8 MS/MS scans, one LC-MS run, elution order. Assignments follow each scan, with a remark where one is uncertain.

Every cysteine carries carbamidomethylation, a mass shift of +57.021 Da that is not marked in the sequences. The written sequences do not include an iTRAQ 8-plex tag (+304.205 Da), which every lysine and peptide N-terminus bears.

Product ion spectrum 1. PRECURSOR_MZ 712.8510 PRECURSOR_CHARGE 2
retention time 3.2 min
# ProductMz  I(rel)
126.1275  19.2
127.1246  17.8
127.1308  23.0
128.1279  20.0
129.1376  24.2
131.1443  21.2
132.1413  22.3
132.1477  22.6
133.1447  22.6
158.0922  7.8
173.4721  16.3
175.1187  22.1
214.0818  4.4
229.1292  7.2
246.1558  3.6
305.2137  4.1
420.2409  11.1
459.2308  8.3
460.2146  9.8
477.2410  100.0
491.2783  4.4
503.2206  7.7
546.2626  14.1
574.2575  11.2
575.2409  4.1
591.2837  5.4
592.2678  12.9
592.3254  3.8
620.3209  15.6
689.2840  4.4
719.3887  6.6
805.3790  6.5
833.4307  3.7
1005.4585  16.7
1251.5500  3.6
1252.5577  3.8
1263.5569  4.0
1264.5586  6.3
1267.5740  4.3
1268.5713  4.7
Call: DAEVNN[Deamidated]GSSAR
Probability: 0.99
Lower-ranked matches: n/a
Formula: C49[13C]7H93N18[15N]O24; Observed mass: 1423.687 Da; Order not shown by the fragments: G7-S9
Peaks accounted for:
  477.2410 y5
  175.1187 y1
  620.3209 b3
  592.2678 y6
  574.2575 y6-H2O
  420.2409 b1
  460.2146 y5-NH3
  459.2308 y5-H2O
  158.0922 y1-NH3
  229.1292 y2-NH3
  719.3887 b4
  805.3790 y8
  491.2783 b2
  689.2840 y7-NH3
  575.2409 y6-NH3
  305.2137 whole tag
  592.3254 a3
  833.4307 b5
  246.1558 y2

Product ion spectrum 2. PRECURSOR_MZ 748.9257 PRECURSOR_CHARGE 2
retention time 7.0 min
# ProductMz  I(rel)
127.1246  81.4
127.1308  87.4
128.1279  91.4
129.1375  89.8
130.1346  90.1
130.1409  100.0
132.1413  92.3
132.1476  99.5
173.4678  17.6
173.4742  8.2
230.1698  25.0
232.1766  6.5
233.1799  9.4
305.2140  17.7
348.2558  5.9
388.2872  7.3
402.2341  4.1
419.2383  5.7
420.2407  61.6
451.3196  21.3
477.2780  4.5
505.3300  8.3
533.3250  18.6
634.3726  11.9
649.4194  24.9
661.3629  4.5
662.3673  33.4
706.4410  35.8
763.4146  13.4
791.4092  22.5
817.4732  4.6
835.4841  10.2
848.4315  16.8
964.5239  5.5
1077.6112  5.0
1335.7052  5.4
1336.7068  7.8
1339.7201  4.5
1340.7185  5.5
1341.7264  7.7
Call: DLEEGPTK
Probability: 0.99
Lower-ranked matches: n/a
Formula: C51[13C]14H109N15[15N]2O22; Observed mass: 1495.837 Da; Order not shown by the fragments: P6-T7
Peaks accounted for:
  420.2407 b1
  706.4410 y4
  662.3673 b3
  649.4194 y3
  791.4092 b4
  451.3196 y1
  533.3250 b2
  305.2140 whole tag
  848.4315 b5
  763.4146 a4
  634.3726 a3
  835.4841 y5
  505.3300 a2
  964.5239 y6
  1077.6112 y7
  817.4732 y5-H2O

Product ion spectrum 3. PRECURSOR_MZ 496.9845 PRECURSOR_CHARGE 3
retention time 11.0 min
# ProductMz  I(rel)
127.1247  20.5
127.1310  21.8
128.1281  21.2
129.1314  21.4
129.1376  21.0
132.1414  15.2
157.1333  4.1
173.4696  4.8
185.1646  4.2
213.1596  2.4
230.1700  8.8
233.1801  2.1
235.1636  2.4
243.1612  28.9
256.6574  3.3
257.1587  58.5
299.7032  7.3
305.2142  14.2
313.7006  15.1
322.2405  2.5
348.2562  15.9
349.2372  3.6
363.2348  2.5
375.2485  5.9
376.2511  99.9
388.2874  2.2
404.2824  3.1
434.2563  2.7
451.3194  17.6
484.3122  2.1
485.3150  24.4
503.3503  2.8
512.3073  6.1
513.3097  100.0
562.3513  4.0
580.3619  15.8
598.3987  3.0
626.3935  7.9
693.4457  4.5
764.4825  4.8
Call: AHLVAIEK
Probability: 0.99
Lower-ranked matches: n/a
Formula: C54[13C]14H117N17[15N]2O17; Observed mass: 1487.932 Da; Order not shown by the fragments: none
Peaks accounted for:
  513.3097 b2
  376.2511 b1
  257.1587 b2++
  485.3150 a2
  451.3194 y1
  348.2562 a1
  580.3619 y2
  313.7006 b3++
  305.2142 whole tag
  626.3935 b3
  764.4825 y4
  693.4457 y3
  185.1646 LV-CO internal
  562.3513 y2-H2O
  598.3987 a3
  363.2348 b4++
  213.1596 LV internal

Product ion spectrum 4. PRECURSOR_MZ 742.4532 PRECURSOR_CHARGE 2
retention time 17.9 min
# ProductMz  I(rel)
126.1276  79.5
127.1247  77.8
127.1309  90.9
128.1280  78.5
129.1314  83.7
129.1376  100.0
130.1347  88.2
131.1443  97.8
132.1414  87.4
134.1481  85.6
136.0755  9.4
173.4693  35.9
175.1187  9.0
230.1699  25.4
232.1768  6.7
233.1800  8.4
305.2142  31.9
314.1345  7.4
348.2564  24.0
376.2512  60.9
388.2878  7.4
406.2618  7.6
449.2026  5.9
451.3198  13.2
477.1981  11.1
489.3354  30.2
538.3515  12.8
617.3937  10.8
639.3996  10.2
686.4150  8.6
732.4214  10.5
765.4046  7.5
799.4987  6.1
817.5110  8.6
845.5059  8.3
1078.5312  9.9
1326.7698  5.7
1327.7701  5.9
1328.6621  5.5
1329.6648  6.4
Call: ALQS[Formyl]LTSK
Probability: 0.35
Lower-ranked matches: n/a
Observed mass: 1482.892 Da
Peaks accounted for:
  376.2512 b1
  305.2142 whole tag
  489.3354 b2
  348.2564 a1
  451.3198 y1
  538.3515 y2
  617.3937 b3
  732.4214 b4
  639.3996 y3
  817.5110 a5
  845.5059 b5

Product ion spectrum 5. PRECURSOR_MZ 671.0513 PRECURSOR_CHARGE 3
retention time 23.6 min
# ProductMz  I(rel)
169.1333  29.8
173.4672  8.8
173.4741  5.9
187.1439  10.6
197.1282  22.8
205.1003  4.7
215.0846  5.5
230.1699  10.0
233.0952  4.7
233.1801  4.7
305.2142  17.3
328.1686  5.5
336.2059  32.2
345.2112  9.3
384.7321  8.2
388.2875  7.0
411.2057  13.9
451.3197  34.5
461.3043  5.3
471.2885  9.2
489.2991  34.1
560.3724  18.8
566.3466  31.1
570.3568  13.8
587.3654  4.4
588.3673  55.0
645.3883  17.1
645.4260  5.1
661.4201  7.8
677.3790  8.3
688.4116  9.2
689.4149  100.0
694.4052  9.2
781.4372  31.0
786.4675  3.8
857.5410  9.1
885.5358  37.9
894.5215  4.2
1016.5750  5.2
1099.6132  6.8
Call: PSVTPVMTISQDK
Probability: 0.99
Lower-ranked matches: n/a
Formula: C74[13C]14H151N21[15N]2O27S; Observed mass: 2010.132 Da; Order not shown by the fragments: P1-S2
Peaks accounted for:
  689.4149 b4
  588.3673 b3
  885.5358 b6
  451.3197 y1
  489.2991 b2
  566.3466 y2
  781.4372 y4
  169.1333 PV-CO internal
  197.1282 PV internal
  560.3724 a3
  305.2142 whole tag
  570.3568 b3-H2O
  694.4052 y3
  471.2885 b2-H2O
  857.5410 a6
  677.3790 y3-NH3
  661.4201 a4
  1099.6132 b8-H2O
  328.1686 PVM internal
  215.0846 MT-H2O internal
  461.3043 a2
  1016.5750 b7
  233.0952 MT internal
  205.1003 MT-CO internal
  894.5215 y5
  786.4675 b5

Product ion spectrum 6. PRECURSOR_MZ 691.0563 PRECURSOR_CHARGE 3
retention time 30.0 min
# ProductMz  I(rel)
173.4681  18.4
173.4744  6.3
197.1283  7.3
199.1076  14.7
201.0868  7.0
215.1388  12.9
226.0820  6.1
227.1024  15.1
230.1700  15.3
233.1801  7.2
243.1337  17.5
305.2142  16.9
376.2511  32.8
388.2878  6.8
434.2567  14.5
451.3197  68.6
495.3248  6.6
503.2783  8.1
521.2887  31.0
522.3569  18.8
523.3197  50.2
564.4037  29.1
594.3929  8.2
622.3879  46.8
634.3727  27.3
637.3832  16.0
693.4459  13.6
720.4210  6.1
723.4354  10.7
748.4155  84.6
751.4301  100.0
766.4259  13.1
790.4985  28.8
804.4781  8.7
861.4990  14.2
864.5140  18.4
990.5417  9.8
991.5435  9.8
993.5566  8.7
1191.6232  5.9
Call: ESLNLEAEIEDAK as its M+2 isotope
Probability: 0.90
Lower-ranked matches: n/a
Formula: C75[13C]14H149N21[15N]2O32; Observed mass: 2070.147 Da (M+2 peak); Order not shown by the fragments: A7-I9
Peaks accounted for:
  748.4155 b4
  451.3197 y1
  521.2887 b2
  634.3727 b3
  522.3569 y2
  305.2142 whole tag
  637.3832 y3
  434.2567 b1
  861.4990 b5
  766.4259 y4
  991.5435 b6 iso1
  990.5417 b6
  503.2783 b2-H2O
  720.4210 a4

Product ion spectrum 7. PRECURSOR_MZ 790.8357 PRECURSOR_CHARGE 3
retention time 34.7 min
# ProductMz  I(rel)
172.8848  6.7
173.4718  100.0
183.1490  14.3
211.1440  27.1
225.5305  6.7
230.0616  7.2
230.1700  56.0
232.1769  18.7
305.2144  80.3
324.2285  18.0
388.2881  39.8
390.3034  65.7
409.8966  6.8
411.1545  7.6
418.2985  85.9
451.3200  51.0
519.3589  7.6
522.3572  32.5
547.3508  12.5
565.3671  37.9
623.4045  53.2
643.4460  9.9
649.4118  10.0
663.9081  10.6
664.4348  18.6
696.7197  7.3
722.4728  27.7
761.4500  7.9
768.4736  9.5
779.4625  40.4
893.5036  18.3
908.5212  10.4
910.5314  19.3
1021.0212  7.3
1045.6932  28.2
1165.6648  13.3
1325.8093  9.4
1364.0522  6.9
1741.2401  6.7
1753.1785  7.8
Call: IFVDNKPIIVTAK
Probability: 0.99
Lower-ranked matches: n/a
Formula: C90[13C]21H188N25[15N]3O27; Observed mass: 2369.485 Da; Order not shown by the fragments: P7-I8
Peaks accounted for:
  418.2985 b1
  305.2144 whole tag
  390.3034 a1
  623.4045 y3
  451.3200 y1
  779.4625 b4
  565.3671 b2
  522.3572 y2
  1045.6932 y7
  722.4728 y4
  211.1440 PI internal
  664.4348 b3
  893.5036 b5
  324.2285 PII internal
  183.1490 PI-CO internal
  547.3508 b2-H2O
  643.4460 KPI internal
  768.4736 b8++
  1325.8093 b6
  761.4500 b4-H2O

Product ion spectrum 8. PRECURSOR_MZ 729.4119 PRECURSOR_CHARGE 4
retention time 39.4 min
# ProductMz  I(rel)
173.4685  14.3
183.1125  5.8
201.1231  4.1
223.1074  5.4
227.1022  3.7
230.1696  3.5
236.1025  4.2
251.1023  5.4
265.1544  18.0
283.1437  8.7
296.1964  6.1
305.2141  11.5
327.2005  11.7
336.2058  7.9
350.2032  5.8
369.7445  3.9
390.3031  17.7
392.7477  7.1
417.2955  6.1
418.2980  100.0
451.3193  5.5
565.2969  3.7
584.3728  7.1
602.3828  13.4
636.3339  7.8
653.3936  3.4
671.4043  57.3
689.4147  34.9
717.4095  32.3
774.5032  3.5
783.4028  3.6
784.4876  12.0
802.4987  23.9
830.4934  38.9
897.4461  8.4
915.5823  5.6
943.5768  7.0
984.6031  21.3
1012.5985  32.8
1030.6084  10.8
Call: EMAFNLLGLLTPEVVELCQK as its M+2 isotope
Probability: 0.80
Lower-ranked matches: n/a
Observed mass: 2913.618 Da (M+2 peak)
Peaks accounted for:
  305.2141 whole tag
  897.4461 b5
  636.3339 b3
  451.3193 y1
  565.2969 b2
  783.4028 b4

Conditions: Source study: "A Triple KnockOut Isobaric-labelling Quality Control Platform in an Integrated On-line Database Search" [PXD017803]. Derived from Saccharomyces cerevisiae. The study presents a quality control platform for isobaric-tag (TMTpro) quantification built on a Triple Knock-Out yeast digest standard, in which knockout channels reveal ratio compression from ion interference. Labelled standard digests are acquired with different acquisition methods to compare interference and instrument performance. The enzyme used for digestion was trypsin. Fragmentation technique: HCD.